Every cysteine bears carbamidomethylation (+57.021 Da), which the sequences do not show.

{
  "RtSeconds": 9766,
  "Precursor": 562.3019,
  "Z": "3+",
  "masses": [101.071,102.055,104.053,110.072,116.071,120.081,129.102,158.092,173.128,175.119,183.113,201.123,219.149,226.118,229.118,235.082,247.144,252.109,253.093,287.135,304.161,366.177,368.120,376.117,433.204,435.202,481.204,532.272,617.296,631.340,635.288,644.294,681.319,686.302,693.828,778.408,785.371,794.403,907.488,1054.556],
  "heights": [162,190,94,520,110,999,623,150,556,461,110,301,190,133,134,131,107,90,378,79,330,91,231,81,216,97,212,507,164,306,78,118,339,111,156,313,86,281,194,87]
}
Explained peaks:
- E immonium, 102.06
- H immonium, 110.07
- F immonium, 120.08
- y1-17, 158.09
- a2, 173.13
- y1, 175.12
- b2-18, 183.11
- b2, 201.12
- FV-28 internal, 219.15
- ID internal, 229.12
- FV internal, 247.14
- DH internal, 253.09
- y2-17, 287.14
- y2, 304.16
- IDH internal, 366.18
- DHD internal, 368.12
- y3, 433.20
- IDHD internal, 481.20
- y4, 532.27
- y5, 631.34
- b6, 681.32
- y6, 778.41
- b7, 794.40
- b8, 907.49
- b9, 1054.56
Candidates, best first:
  SIIDHDIIFVVEER	99%
Modifications: none
Elemental formula: C76H121N19O24
Calculated mass: 1683.8832 Da
Precursor error: +0.4 ppm
Intensity explained: 77%
Protein match: Vitellogenin domain-containing protein (Bm14109, A0A4E9FEZ1)
Residues: 2861-2874
Taxon: Brugia malayi
Measured neutral mass: 1683.884 Da
Order not shown by the fragments: S1-I2, I3-D6
Probable second peptide in the scan: KLMEDLQVEEDKVNHMER (4+), giving y3 435.20, b5 617.30, y5 686.30, y6 785.37

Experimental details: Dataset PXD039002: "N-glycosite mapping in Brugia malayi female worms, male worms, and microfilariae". Source organism: Brugia malayi. Sample details: material: whole worms; time: adult male; treatment: PNGase F deglycosylation in 18O water; extract: total tryptic peptides (no enrichment). Digest: trypsin. What were the spectra measured on? Q Exactive.